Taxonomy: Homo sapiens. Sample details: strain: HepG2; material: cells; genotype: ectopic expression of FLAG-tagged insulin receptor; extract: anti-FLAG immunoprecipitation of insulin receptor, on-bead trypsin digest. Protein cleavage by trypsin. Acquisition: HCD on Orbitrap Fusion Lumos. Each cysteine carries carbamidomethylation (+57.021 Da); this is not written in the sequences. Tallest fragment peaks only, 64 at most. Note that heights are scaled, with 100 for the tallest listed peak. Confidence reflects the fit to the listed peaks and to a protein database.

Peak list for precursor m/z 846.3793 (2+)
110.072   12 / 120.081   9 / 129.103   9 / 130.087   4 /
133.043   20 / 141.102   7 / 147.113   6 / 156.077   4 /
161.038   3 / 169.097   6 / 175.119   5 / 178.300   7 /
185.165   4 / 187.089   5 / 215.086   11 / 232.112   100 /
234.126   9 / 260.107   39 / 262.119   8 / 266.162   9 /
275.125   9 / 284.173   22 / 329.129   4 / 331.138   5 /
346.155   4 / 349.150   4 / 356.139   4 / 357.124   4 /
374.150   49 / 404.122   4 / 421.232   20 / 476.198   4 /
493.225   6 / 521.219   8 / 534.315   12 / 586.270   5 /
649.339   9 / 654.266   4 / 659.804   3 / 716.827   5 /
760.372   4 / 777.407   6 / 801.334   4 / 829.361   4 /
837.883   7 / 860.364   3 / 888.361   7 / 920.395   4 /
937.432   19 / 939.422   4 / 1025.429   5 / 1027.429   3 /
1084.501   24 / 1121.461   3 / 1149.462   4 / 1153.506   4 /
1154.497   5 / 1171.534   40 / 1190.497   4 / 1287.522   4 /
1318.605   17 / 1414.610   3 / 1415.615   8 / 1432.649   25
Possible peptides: {"CVNFSFCQDLHHK": "near certain, 99%"}
Calculated mass: 1690.7344 Da | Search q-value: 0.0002 | Protein's organism: Homo sapiens
Marked peaks: a2 at 232.112, b3 at 374.150, y9 at 1171.534, b2 at 260.107, y11 at 1432.649, y8 at 1084.501, y2 at 284.173, a1 at 133.043, y3 at 421.232, y7 at 937.432, y10 at 1318.605, y4 at 534.315, H immonium at 110.072, y5 at 649.339, int HH at 275.125, y2-H2O at 266.162, y1-H2O at 129.103, F immonium at 120.081, int NF-CO at 234.126, b4 at 521.219, int NF at 262.119, y11-NH3 at 1415.615, y6 at 777.407, y1 at 147.113, a4 at 493.225, y11^2 at 716.827, int NFS-H2O at 331.138, y9^2 at 586.270, y9-NH3 at 1154.497, int NFS at 349.150, b3-NH3 at 357.124, y6-NH3 at 760.372, a3 at 346.155, b3-H2O at 356.139, int CQD at 404.122, y1-NH3 at 130.087, y10^2 at 659.804